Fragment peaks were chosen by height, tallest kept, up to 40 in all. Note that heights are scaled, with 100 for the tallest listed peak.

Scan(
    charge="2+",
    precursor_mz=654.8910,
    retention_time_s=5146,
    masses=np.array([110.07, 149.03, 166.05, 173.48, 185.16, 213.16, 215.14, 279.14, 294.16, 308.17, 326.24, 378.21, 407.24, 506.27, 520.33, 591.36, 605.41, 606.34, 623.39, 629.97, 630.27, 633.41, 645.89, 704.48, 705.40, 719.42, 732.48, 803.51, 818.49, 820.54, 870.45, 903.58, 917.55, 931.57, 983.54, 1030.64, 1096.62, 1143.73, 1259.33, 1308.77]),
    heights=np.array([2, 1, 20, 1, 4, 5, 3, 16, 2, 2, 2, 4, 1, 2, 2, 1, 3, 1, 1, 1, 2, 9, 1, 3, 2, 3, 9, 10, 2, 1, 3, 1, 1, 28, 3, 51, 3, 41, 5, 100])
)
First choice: VLLLGHVAQVLM(+15.99)
How sure: firm
Competing matches: none close
Chemical formula: C60H105N15O15S | Calculated monoisotopic mass: 1307.7635 Da | Matched intensity: 92% | Backbone bonds with an ion: 9 of 11 | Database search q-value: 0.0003 | Protein: Alpha-N-acetylgalactosaminidase (NAGA, P17050) | Taxon: Homo sapiens | Observed mass: 1307.767 Da
What each peak is: 110.07 (Imm-H); 166.05 (y1+); 185.16 (a2+); 213.16 (b2+); 215.14 (y2-CH4SO+); 279.14 (y2+); 294.16 (internal GHV); 308.17 (internal LGH); 326.24 (b3+); 378.21 (y3+); 407.24 (internal LGHV); 506.27 (y4+); 605.41 (a6+); 633.41 (b6+); 645.89 (prec-H2O++); 704.48 (a7+); 732.48 (b7+); 803.51 (b8+); 870.45 (y8+); 903.58 (a9+); 931.57 (b9+); 983.54 (y9+); 1030.64 (b10+); 1096.62 (y10+); 1143.73 (b11+); 1308.77 (prec+)

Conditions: The biological material was derived from Homo sapiens. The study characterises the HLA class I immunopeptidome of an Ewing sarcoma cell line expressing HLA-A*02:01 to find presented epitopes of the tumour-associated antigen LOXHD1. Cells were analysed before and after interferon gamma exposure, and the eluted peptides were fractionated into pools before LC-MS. The sample: run type: fraction series; strain: SK-N-MC expressing HLA-A*02:01; material: cells; health: Ewing sarcoma; treatment: untreated; extract: HLA class I peptides (bb7.2 immunoprecipitation); fraction: 6. Proteolytic digestion was not part of the sample preparation. Which instrument? Orbitrap Fusion.